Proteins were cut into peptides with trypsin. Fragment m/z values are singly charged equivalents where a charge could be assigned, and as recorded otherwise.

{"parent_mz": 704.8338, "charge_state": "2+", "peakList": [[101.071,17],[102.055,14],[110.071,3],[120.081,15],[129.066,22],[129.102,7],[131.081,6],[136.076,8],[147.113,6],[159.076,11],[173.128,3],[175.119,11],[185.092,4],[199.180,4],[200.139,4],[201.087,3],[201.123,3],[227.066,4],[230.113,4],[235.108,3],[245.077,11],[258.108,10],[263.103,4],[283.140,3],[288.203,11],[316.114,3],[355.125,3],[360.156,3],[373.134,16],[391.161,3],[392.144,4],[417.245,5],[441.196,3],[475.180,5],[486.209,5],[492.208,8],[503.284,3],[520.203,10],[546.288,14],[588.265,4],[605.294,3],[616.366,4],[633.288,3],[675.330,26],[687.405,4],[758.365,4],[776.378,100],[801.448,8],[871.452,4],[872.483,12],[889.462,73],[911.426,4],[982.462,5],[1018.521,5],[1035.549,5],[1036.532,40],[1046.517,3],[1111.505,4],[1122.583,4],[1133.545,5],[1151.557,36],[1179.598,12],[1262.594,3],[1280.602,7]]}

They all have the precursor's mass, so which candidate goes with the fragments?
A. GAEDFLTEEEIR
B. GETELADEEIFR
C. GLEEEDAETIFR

GAEDFLTEEEIR (A). Matching the b and y ions to the spectrum gives 15 for A, 1 for B and 1 for C.

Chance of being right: 99%
Fragment ions: a2 (101.071), imm. E (102.055), imm. F (120.081), b2 (129.066), y1 (175.119), internal AE (201.087), internal ED-H2O (227.066), a3 (230.113), internal DF-CO (235.108), internal ED (245.077), b3 (258.108), internal DF (263.103), y2 (288.203), internal AED (316.114), b4-H2O (355.125), b4 (373.134), internal EDF (392.144), y3 (417.245), a5 (492.208), b5 (520.203), y4 (546.288), a6 (605.294), b6 (633.288), y5 (675.330), y6-H2O (758.365), y6 (776.378), y7-H2O (871.452), y7 (889.462), y8-H2O (1018.521), y8 (1036.532), y9-H2O (1133.545), y9 (1151.557), y10-H2O (1262.594), y10 (1280.602)